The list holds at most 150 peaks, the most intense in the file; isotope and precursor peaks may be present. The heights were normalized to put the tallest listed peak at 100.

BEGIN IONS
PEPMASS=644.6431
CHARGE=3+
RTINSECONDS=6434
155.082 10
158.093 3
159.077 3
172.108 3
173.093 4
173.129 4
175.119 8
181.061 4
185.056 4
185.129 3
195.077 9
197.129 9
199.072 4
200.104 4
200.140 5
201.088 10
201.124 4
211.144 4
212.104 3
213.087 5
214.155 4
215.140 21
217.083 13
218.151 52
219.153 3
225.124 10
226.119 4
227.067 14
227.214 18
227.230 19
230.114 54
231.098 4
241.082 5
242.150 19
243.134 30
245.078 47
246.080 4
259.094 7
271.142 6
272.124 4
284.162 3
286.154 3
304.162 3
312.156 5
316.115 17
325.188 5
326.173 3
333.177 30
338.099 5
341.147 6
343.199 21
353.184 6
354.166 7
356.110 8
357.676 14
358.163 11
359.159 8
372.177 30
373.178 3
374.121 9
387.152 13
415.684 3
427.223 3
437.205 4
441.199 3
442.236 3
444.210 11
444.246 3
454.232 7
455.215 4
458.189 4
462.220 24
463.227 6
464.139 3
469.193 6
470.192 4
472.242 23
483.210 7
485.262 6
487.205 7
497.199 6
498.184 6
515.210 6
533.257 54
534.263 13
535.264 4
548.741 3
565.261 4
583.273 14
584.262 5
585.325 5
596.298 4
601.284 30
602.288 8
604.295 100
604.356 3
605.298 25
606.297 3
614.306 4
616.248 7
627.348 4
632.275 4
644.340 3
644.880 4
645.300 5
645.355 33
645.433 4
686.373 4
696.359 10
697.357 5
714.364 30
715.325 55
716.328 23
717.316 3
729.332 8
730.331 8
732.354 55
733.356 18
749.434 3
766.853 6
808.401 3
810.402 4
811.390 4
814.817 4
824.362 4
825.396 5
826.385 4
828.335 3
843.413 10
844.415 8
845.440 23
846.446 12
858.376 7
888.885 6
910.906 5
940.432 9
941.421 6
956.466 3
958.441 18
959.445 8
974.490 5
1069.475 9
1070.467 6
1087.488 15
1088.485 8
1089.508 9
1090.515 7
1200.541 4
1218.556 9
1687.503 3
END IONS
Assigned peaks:
y2 218.151
y3 333.177
y4 462.220
y5 533.257
y6 604.295
y7 732.354
y8 845.440
y9 974.490
y10 1089.508
y11 1218.556
b2 230.114
b3 343.199
b4 472.242
b5 601.284
b6 714.364
b7 843.413
b8 958.441
b9 1087.488
y2-H2O 200.140
y2-NH3 201.124
y4-H2O 444.210
y7-NH3 715.325
y7-H2O++ 357.676
y9-H2O 956.466
y11-H2O 1200.541
b2-H2O 212.104
b2-NH3 213.087
b3-H2O 325.188
b3-NH3 326.173
b4-H2O 454.232
b4-NH3 455.215
b5-H2O 583.273
b5-NH3 584.262
b6-H2O 696.359
b7-H2O 825.396
b7-NH3 826.385
b8-H2O 940.432
b8-NH3 941.421
b9-H2O 1069.475
a4 444.246
a6 686.373
int. QA-CO 172.108
int. AE-CO 173.093
int. QA 200.104
int. AE 201.088
int. QL-CO 214.155
int. LE-CO 215.140
int. ED-CO 217.083
int. LE-H2O 225.124
int. ED-H2O 227.067
int. EE-CO 231.098
int. EE-H2O 241.082
int. QL 242.150
int. LE 243.134
int. ED 245.078
int. EE 259.094
int. QAA 271.142
int. AAE 272.124
int. AED 316.115
int. LEE-H2O 354.166
int. EDE-H2O 356.110
int. LED 358.163
int. LEE 372.177
int. EDE 374.121
int. AAED 387.152
int. LEEL 485.262
int. ELED 487.205
y2 isotope 219.153
int. ED isotope 246.080
int. LEE isotope 373.178
y4 isotope 463.227
y5 isotope 534.263
y5 2nd isotope 535.264
b5 isotope 602.288
y6 isotope 605.298
y6 2nd isotope 606.297
b6-H2O isotope 697.357
y7-NH3 isotope 716.328
y7 isotope 733.356
b7 isotope 844.415
y8 isotope 846.446
b8 isotope 959.445
b9 isotope 1088.485
y10 isotope 1090.515
Possible peptides: {"TQLEELEDELQAAEDAK": 0.99}
Calculated monoisotopic mass: 1930.9007 Da
Mass error: +3.5 ppm
Explained intensity: 77%
Cleavages seen: 14 of 16
Source protein: Myosin-11a isoform X1 (myh11a, A0A8M9QFE6)
Protein positions: 1553-1569
Protein's organism: Danio rerio
Observed mass: 1930.907 Da
Order taken from the database: T1-Q2, A16-K17

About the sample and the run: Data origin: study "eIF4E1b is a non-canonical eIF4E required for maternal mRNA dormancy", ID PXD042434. Sample species: Danio rerio. The peptides result from digestion with trypsin. Fragmentation was done with HCD.